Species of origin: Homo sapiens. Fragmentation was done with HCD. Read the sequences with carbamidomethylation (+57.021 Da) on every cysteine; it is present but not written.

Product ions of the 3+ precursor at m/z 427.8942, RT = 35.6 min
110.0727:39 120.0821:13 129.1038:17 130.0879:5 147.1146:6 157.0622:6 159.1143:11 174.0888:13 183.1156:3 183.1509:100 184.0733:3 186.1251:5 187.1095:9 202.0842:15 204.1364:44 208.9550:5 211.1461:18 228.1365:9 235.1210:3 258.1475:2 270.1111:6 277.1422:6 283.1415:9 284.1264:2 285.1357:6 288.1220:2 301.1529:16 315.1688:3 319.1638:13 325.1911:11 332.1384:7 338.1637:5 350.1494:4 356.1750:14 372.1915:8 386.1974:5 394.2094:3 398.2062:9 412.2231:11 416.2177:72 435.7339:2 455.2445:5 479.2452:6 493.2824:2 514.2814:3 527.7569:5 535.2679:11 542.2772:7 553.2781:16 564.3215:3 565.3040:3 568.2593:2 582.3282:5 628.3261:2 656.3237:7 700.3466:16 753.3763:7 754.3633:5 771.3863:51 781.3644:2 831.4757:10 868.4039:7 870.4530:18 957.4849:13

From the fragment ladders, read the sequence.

The neutral mass is 1280.661 Da for the 3+ precursor at m/z 427.8942.

y series, read from the C-terminus, starting from water plus a proton (19.018):
y1 147.1146: +128.0968 = K
y2 204.1364: +57.0218 = G
y3 319.1638: +115.0274 = D
y4 416.2177: +97.0539 = P
y5 553.2781: +137.0604 = H
y6 700.3466: +147.0685 = F
y7 771.3863: +71.0397 = A
y8 870.4530: +99.0667 = V
y9 957.4849: +87.0319 = S
Last y -> MH+ (whole peptide): 324.18 = an unassigned stretch

b ions, from the N-terminus, starting at a proton (1.007):
b2 211.1461: +210.1388 = a gap that may be L/I + P (this step gives no order)
b3 325.1911: +114.0450 = N
b4 412.2231: +87.0320 = S
b6 582.3282: +170.1051 = a gap that may be A + V, or G + L/I (this step gives no order)

Reading, N- to C-terminus: (210.1388 Da)NSVAFHPDGK (unresolved stretches are given as masses).

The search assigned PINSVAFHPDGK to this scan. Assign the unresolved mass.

PI accounts for the 210.1388 gap (calc. 210.137).
Calculated mass 1280.651 Da; observed 1280.661 Da.

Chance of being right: 0.99
Assigned peaks: a2 = 183.1509; y4 = 416.2177; y7 = 771.3863; y2 = 204.1364; immonium H = 110.0727; b2 = 211.1461; y8 = 870.4530; y1-H2O = 129.1038; y6 = 700.3466; y5 = 553.2781; y3-H2O = 301.1529; internal NS = 202.0842; internal AFH = 356.1750; immonium F = 120.0821; y9 = 957.4849; internal NS-CO = 174.0888; y3 = 319.1638; y5-H2O = 535.2679; b3 = 325.1911; b4 = 412.2231; y2-NH3 = 187.1095; y4-H2O = 398.2062; internal IN = 228.1365; internal NSVA = 372.1915; y7-H2O = 753.3763; y1 = 147.1146; y9^2+ = 479.2452; y5^2+ = 277.1422; internal PDG = 270.1111; internal FH = 285.1357; y2-H2O = 186.1251; b6 = 582.3282; y7-NH3 = 754.3633; y1-NH3 = 130.0879; internal VAFH = 455.2445; y7^2+ = 386.1974; y10-NH3^2+ = 527.7569; internal HPD = 350.1494; b6-H2O = 564.3215; internal HP = 235.1210; internal NS-H2O = 184.0733; b6-NH3 = 565.3040; internal INS = 315.1688; b4-H2O = 394.2094; internal SVA = 258.1475; b5-H2O = 493.2824; y8^2+ = 435.7339